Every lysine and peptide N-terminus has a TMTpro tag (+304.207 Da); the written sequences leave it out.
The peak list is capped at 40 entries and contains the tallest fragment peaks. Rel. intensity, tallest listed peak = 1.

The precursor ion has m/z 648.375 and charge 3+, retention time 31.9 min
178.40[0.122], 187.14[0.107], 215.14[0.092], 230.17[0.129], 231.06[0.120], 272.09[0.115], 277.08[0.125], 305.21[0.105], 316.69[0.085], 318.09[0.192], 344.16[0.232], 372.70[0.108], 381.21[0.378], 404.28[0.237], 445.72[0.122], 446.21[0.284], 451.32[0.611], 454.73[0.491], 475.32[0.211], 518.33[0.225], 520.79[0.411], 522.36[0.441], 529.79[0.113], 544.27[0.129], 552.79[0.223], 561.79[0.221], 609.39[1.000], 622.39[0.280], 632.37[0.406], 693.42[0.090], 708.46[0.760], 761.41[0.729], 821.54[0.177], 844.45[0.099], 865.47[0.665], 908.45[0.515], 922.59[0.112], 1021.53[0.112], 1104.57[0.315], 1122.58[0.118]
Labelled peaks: internal-LT-CO = 187.14 | internal-LT = 215.14 | internal-EM[+15.9949] = 277.08 | whole tag = 305.21 | b1 = 404.28 | y1 = 451.32 | b2 = 518.33 | y2 = 522.36 | y3 = 609.39 | b3 = 632.37 | y4 = 708.46 | b4 = 761.41 | y5 = 821.54 | b5-CH4SO = 844.45 | b5 = 908.45 | y6 = 922.59 | b6 = 1021.53 | b7-H2O = 1104.57 | b7 = 1122.58
Suggested sequence: VNNEM[+15.9949]LTIVSAK
Match probability: 0.99
PTMs: oxidation on M5 | Chemical formula: C72[13C]14H149N17[15N]4O26S | Calculated monoisotopic mass: 1942.1054 Da | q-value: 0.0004 | From protein: Ribosome maturation protein SDO1 (SDO1, Q07953) | Position in protein: 107-118 | Observed mass: 1942.103 Da

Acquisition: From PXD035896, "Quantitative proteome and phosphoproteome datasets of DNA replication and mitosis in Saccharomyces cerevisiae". Species: Saccharomyces cerevisiae. Experimental condition: strain: W303; material: cells; genotype: wild type; medium: YEPD (yeast extract, peptone, glucose); method: TMT isobaric labelling. Digestion protease: trypsin. Fragmentation | HCD.